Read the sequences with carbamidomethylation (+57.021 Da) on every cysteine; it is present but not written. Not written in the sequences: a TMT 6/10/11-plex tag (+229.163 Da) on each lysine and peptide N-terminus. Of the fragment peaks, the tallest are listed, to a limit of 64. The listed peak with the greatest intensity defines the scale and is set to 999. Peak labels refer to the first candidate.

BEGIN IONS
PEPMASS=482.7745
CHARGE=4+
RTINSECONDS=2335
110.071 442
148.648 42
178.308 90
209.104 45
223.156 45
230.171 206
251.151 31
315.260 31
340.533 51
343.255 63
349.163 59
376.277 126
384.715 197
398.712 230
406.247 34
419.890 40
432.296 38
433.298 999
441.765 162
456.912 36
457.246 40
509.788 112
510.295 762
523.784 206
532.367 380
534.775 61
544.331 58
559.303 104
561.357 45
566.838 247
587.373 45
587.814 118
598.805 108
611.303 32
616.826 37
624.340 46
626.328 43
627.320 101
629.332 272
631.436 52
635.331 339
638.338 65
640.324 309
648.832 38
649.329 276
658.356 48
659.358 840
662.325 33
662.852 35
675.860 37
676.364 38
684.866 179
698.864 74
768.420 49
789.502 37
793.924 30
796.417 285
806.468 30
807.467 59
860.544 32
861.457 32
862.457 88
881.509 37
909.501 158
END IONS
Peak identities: -
Likeliest peptide: unidentified

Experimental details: Organism(s): Arabidopsis thaliana. Conditions of this sample: strain: Col-4; material: seedlings; genotype: wild type; medium: half-strength Murashige and Skoog, 1% sucrose, agar; fraction: 5. The protein sample was treated with trypsin for digestion. The peptide ions were fragmented by HCD; the mass spectrometer was Orbitrap Fusion Lumos.